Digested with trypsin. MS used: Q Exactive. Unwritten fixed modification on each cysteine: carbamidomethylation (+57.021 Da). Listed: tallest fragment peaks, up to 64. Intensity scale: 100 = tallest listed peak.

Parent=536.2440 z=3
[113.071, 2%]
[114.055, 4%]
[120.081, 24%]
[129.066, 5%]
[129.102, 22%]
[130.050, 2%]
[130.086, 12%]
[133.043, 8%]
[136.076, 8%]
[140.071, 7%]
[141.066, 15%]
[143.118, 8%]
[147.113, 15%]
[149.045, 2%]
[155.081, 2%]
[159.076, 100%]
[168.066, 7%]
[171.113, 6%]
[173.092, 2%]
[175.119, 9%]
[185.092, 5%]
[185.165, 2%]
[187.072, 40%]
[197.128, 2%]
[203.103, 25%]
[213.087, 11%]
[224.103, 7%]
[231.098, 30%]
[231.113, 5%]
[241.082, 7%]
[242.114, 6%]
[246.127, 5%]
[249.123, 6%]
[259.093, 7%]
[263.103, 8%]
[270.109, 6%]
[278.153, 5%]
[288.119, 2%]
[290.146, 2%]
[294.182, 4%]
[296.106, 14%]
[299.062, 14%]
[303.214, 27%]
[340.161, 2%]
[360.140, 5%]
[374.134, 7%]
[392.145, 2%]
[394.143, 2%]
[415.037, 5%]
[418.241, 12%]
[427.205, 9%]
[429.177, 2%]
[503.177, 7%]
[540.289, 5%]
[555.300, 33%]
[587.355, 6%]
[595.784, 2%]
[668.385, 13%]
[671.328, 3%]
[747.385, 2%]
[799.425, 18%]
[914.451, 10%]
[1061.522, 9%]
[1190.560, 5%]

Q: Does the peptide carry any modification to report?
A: No.

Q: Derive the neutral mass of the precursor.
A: Taking the proton mass 1.00728 off the m/z and then multiplying by 3 gives 1605.710 Da.

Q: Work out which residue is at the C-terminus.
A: K, that is, lysine.

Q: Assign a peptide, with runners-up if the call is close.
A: DATEEFDMLHDRK
Confidence: 99%

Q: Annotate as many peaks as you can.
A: y1 147.113 | y2 303.214 | y3 418.241 | y4 555.300 | y4++ 278.153 | y5 668.385 | y6 799.425 | y7 914.451 | y8 1061.522 | y9 1190.560 | y9++ 595.784 | b2 187.072 | b3 288.119 | y1-H2O 129.102 | y1-NH3 130.086 | b3-H2O 270.109 | a2 159.076 | int AT-H2O 155.081 | int AT 173.092 | int TE-CO 203.103 | int TE-H2O 213.087 | int TE 231.098 | int EE-H2O 241.082 | int EE 259.093 | int FD 263.103 | int TEE 360.140 | int EFD-H2O 374.134 | int EFD 392.145 | int FDM 394.143 | imm F 120.081

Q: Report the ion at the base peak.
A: Identity of m/z 159.076: a2 - the first 2 residues (DA), charge 1+, minus CO.

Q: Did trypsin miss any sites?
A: Cleavage did not occur after R12; the total is 1.

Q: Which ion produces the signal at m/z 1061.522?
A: The m/z 1061.522 peak is y8, meaning the last 8 residues (FDMLHDRK), charge 1+.